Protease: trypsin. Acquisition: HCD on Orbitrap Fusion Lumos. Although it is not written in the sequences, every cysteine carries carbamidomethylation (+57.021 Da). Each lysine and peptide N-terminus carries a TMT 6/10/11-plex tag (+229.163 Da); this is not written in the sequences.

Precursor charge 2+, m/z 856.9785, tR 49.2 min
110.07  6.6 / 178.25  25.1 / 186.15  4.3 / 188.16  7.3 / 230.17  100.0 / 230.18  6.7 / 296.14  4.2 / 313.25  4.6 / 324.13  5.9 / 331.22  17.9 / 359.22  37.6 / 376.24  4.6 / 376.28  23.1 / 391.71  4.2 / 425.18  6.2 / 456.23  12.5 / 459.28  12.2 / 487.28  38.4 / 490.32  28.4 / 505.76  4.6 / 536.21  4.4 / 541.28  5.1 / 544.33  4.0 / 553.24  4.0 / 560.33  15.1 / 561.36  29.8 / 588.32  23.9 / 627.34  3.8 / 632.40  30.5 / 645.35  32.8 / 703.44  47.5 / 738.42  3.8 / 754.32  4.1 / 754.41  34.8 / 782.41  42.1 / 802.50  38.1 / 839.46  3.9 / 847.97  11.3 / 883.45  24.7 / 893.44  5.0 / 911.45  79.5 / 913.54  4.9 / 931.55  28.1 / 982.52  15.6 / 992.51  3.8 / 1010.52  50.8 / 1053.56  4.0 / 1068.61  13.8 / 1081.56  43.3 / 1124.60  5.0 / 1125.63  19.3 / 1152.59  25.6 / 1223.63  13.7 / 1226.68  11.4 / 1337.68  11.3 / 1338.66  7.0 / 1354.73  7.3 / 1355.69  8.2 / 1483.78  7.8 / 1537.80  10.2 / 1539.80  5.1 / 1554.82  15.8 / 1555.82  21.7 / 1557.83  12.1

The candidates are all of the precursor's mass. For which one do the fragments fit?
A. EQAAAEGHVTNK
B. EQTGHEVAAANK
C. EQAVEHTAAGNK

EQTGHEVAAANK, choice B. Match counts for b and y ions: 8 for A, 25 for B and 8 for C.

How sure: 0.99
Marked peaks:
* 230.17 = whole tag
* 911.45 = b6
* 1010.52 = b7
* 703.44 = y5
* 1081.56 = b8
* 782.41 = b5
* 487.28 = b2
* 802.50 = y6
* 359.22 = b1
* 754.41 = a5
* 645.35 = b4
* 632.40 = y4
* 561.36 = y3
* 490.32 = y2
* 931.55 = y7
* 1152.59 = b9
* 883.45 = a6
* 588.32 = b3
* 376.28 = y1
* 1125.63 = y9
* 331.22 = a1
* 982.52 = a7
* 560.33 = a3
* 1068.61 = y8
* 1223.63 = b10
* 456.23 = b6^2
* 459.28 = a2
* 1226.68 = y10
* 1337.68 = b11
* 847.97 = parent-H2O^2
* 1354.73 = y11
* 110.07 = imm(H)
* 425.18 = internal TGHE
* 324.13 = internal GHE
* 541.28 = b8^2
* 893.44 = b6-H2O
* 1124.60 = a9
* 913.54 = y7-H2O
* 505.76 = b7^2
* 296.14 = internal TGH
* 1053.56 = a8
* 544.33 = y3-NH3
* 992.51 = b7-H2O
* 627.34 = b4-H2O